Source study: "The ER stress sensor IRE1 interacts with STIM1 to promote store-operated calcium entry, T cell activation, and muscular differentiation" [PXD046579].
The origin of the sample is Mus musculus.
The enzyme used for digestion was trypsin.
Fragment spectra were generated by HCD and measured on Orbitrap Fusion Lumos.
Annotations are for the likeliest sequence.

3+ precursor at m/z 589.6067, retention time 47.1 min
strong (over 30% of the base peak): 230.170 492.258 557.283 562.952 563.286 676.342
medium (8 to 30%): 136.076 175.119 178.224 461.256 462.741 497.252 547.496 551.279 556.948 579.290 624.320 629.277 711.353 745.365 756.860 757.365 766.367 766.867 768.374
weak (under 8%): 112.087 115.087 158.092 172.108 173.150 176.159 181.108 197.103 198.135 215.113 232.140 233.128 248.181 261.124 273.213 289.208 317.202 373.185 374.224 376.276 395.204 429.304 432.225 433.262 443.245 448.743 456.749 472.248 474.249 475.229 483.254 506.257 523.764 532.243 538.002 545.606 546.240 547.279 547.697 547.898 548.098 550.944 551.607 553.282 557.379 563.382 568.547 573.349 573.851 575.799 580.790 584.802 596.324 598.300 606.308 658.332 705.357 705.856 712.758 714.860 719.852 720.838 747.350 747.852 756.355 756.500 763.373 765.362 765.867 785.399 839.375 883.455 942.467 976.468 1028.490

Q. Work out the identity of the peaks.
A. 676.342 (y6+), 492.258 (y4+), 230.170 (tag ion), 556.948 (prec-H3PO4+++), 497.252 (b8-H3PO4++), 461.256 (b3+), 175.119 (y1+), 462.741 (b7++), 624.320 (b4+), 136.076 (Imm-Y), 629.277 (b10-H2O++), 745.365 (y7-H3PO4+), 768.374 (b6+), 711.353 (b5+), 579.290 (y5+), 158.092 (y1-NH3+), 546.240 (b8++), 596.324 (a4+), 658.332 (y6-H2O+), 232.140 (y2+), 112.087 (Imm-R-NH3), 215.113 (y2-NH3+), 289.208 (a1+), 433.262 (a3+), 374.224 (b2+), 317.202 (b1+), 443.245 (b3-H2O+), 395.204 (y3+), 475.229 (y4-NH3+), 606.308 (b4-H2O+), 474.249 (y4-H2O+), 373.185 (y7-H3PO4++)

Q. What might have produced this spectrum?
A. (tmt)-SGSYSGRS(ph)PSPYGR
Match probability: 99%

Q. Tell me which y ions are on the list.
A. y1, y2, y3, y4, y5 and y6.